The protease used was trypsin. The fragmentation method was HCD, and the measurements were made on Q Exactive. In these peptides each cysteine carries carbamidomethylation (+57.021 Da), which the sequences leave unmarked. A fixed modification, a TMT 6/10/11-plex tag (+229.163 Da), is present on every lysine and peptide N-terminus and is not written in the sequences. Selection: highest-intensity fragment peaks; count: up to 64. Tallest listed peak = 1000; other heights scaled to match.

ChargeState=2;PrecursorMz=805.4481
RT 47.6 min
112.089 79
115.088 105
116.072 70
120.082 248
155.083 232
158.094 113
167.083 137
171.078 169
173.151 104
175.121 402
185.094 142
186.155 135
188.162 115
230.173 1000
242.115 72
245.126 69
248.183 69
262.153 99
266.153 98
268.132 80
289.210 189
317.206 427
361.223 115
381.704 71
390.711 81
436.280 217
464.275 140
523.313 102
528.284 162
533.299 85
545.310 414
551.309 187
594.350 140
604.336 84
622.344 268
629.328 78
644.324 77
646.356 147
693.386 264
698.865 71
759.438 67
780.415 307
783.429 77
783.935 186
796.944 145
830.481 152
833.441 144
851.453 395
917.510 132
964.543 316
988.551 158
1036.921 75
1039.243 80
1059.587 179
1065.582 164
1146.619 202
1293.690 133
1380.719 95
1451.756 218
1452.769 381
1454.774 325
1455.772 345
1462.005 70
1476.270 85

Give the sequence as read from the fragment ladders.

With a charge of 2+, the precursor at m/z 805.4481 amounts to 1608.882 Da as a neutral molecule.

y series, C-terminal residue first, counted from water plus a proton (19.018):
y1 175.121: +156.103 = R
y2 262.153: +87.032 = S
y3 361.223: +99.070 = V
y5 545.310: +184.087 = a gap that may be P + S (this step gives no order)
y6 646.356: +101.046 = T
y7 759.438: +113.082 = L/I
y8 830.481: +71.043 = A
y9 917.510: +87.029 = S
y10 988.551: +71.041 = A
y11 1059.587: +71.036 = A
y12 1146.619: +87.032 = S
y13 1293.690: +147.071 = F
From the end of the y ladder to the whole peptide (MH+): 316.20 = S with the terminal +229.16

The b series goes from the N-terminus, and its starting value is a proton (1.007):
b1 317.206: +316.199 = S with the terminal +229.16
b2 464.275: +147.069 = F
b3 551.309: +87.034 = S
b4 622.344: +71.035 = A
b5 693.386: +71.042 = A
b6 780.415: +87.029 = S
b7 851.453: +71.038 = A
b8 964.543: +113.090 = L/I
b9 1065.582: +101.039 = T

Reading, N- to C-terminus: SFSAASALT[gap 184.087]VSR (unresolved stretches are given as masses). Read L as L or I.

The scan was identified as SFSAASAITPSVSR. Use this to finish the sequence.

184.087 Da is PS, whose residues add up to 184.085.
Its calculated mass is 1608.867 Da, and the precursor gives 1608.882.

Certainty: 99%
Ions assigned: 230.17 tag ion; 317.21 b1; 545.31 y5; 175.12 y1; 851.45 b7; 964.54 b8; 780.42 b6; 622.34 b4; 693.39 b5; 120.08 imm(F); 436.28 a2; 1146.62 y12; 289.21 a1; 551.31 b3; 1059.59 y11; 1065.58 b9; 528.28 y5-NH3; 988.55 y10; 830.48 y8; 646.36 y6; 833.44 b7-H2O; 185.09 int(PS); 594.35 a4; 464.28 b2; 167.08 int(PS-H2O); 1293.69 y13; 917.51 y9; 361.22 y3; 158.09 y1-NH3; 523.31 a3; 262.15 y2; 533.30 b3-H2O; 604.34 b4-H2O; 112.09 imm(R-NH3); 629.33 y6-NH3; 245.13 y2-NH3; 759.44 y7